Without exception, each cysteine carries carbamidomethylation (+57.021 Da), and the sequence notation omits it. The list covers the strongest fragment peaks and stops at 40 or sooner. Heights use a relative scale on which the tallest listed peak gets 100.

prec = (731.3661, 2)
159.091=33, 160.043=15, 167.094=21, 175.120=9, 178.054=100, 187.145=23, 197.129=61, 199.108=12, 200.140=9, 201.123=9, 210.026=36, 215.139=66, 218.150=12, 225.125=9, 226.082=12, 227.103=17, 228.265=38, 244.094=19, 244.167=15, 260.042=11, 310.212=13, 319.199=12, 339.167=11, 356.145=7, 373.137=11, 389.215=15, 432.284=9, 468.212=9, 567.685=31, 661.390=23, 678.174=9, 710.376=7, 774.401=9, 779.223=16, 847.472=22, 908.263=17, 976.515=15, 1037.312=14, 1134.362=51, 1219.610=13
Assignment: EINEEWTQLTAK (99%)
Precursor mass error: +2.0 ppm | Cleavages seen: 7 of 11 | Observed mass: 1460.718 Da
Peak identities:
| m/z | ion |
|---|---|
| 159.09 | imm(W) |
| 200.14 | y2-18 |
| 201.12 | y2-17 |
| 215.14 | a2 |
| 218.15 | y2 |
| 225.13 | b2-18 |
| 319.20 | y3 |
| 339.17 | b3-18 |
| 373.14 | int. NEE |
| 432.28 | y4 |
| 468.21 | b4-18 |
| 661.39 | y6 |
| 847.47 | y7 |
| 976.52 | y8 |
| 1219.61 | y10 |

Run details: Origin (species): Temnothorax nylanderi. enzyme=trypsin. Setup: Q Exactive HF, HCD.